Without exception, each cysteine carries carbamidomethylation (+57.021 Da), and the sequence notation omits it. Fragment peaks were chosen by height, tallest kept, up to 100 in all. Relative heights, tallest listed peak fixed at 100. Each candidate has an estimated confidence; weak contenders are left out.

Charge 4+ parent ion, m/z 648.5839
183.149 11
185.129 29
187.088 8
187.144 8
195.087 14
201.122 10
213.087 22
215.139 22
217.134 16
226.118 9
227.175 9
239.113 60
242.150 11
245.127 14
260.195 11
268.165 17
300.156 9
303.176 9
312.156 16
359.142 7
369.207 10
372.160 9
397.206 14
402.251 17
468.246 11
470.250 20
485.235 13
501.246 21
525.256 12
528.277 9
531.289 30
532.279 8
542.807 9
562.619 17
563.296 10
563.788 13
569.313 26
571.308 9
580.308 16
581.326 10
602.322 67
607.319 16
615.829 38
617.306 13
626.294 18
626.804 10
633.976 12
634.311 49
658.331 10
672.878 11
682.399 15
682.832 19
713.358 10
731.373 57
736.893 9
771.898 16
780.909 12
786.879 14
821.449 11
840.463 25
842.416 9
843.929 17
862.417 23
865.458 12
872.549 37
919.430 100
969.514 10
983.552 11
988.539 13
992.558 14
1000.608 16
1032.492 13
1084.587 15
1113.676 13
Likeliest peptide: HTPDAIKPAVEAIESLGMEAEVQR
How sure: 0.90
Elemental formula: C111H183N31O38S
Matched intensity: 42%
From protein: Lead/cadmium-transporting ATPase (Cation efflux ATPase) (cadA, Q1LKZ4)
Fragment assignments: [(303.176, "y_2"), (402.251, "y_3"), (531.289, "y_4"), (602.322, "y_5"), (731.373, "y_6"), (862.417, "y_7"), (919.430, "y_8"), (239.113, "b_2"), (580.308, "b_11++"), (615.829, "b_12++"), (736.893, "b_14++"), (865.458, "b_17++"), (713.358, "y_6-H2O"), (617.306, "b_6-H2O"), (571.308, "b_11-H2O++"), (607.319, "b_12-NH3++"), (771.898, "b_15-NH3++"), (268.165, "internal PAV"), (300.156, "internal DAI"), (397.206, "internal PDAI"), (468.246, "internal PAVEA"), (581.326, "internal PAVEAI")]

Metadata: Taxonomy: Cupriavidus metallidurans CH34. Sample conditions: medium: Tris-buffered mineral salt medium with sodium gluconate. For digestion, trypsin was used. Instrument: Orbitrap Exploris 480; fragmentation: HCD.